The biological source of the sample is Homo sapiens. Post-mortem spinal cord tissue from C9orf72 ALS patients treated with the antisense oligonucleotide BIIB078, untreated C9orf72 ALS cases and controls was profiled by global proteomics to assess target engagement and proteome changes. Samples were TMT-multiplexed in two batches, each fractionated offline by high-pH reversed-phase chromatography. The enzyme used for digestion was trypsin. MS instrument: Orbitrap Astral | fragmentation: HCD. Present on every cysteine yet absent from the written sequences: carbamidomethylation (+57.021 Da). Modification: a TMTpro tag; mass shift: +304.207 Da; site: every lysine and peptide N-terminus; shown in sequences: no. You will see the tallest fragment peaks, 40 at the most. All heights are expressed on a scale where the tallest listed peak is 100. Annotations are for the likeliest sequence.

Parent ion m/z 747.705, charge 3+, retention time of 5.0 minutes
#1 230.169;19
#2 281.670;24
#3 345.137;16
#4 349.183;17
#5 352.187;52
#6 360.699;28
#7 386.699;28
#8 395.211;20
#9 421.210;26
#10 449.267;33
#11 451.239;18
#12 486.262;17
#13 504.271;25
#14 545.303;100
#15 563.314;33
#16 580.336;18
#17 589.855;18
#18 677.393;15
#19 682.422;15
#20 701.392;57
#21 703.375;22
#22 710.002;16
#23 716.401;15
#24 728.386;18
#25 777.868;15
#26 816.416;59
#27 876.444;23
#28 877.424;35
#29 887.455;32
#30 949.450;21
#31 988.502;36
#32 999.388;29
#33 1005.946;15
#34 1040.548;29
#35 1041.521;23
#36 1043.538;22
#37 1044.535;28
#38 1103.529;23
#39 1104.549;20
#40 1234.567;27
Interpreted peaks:
y3+ +SSR	349.183
y5+ +PV	545.303
y7+ +GV	701.392
y8+ +D	816.416
y9+ +A	887.455
y10+ +T	988.502
y11+ +D	1103.529
y12+ +M	1234.567
b2+ +GS	449.267
b3+ +N	563.314
b4++ +R(cit)	360.699
b7++ +SSL	504.271
b4-NH3+	703.375
b4-NH3++	352.187
b5-H2O++	395.211
b6-H2O+	876.444
b6-NH3+	877.424
TADG internal	345.137
Suggested sequence: GSNR(cit)SSLMDTADGVPVSSR
Confidence: 0.60
Other contenders: GSN(deam)RSSLMDTADGVPVSSR - 0.25
The peaks do not settle the modification site.
From protein: Disco-interacting protein 2 homolog B (DIP2B, Q9P265); Position in protein: 254-272